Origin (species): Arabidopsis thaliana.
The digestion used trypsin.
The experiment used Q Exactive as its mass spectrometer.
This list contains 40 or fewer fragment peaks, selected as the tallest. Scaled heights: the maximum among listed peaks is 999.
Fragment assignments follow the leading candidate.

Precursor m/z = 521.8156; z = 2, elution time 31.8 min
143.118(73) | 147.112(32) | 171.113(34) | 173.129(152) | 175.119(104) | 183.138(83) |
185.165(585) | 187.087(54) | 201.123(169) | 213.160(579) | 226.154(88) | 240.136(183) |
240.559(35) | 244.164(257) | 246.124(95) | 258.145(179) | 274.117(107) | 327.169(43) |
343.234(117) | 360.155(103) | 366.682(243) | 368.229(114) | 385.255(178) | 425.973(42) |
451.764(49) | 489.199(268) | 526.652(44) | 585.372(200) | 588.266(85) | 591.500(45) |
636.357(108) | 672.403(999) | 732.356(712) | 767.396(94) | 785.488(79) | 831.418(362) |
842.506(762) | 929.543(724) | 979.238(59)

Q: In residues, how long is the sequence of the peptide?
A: 10 residues long.

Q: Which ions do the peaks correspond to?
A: 175.12: y1, 385.26: y3, 585.37: y5, 672.40: y6, 785.49: y7, 842.51: y8, 929.54: y9, 201.12: b2, 258.15: b3, 368.23: y3-NH3, 240.14: b3-H2O, 173.13: a2, 143.12: internal GI-CO, 171.11: internal GI

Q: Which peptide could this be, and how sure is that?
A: ISGISSLPIR
Reliability: firm

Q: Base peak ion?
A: At m/z 672.403: y6, corresponding to the last 6 residues (SSLPIR), charge 1+.